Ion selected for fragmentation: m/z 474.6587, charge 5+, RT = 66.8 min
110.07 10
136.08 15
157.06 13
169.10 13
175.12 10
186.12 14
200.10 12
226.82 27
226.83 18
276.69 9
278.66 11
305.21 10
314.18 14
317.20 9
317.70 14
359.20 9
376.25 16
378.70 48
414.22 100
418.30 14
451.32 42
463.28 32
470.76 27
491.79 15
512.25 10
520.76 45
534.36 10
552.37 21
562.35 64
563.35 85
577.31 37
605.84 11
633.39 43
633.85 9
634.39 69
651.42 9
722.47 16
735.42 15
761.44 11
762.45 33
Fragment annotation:
175.12,y1 +R
512.25,y4 +EAH
520.76,y9++
577.31,y10++ +L
633.85,y11++ +I
278.66,b2++ +[TMTpro]-HN
314.18,b3++ +A
378.70,b4++ +E
414.22,b5++ +A
470.76,b6++ +L
110.07,imm(H)
136.08,imm(Y)
305.21,whole tag
Interpretation: [TMTpro]-HNAEALYILSGIRDEAHR [almost certain]
Formula: C97[13C]7H166N30[15N]2O31 | Precursor error: -0.0 ppm | Share of listed intensity explained: 35% | Bond coverage: 10 of 17 | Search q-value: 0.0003 | Protein: UvrABC system protein C (uvrC, Q6MKS2) | Species: Bdellovibrio bacteriovorus

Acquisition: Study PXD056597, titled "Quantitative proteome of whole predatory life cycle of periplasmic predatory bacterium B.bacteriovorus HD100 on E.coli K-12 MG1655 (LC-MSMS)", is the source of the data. organism=Bdellovibrio bacteriovorus HD100. Experimental condition: strain: HD100 and K-12 MG1655; material: cell pellet; genotype: wild type; medium: Ca/HEPES buffer. Proteins were cut into peptides with trypsin. The instrument used was Orbitrap Fusion Lumos.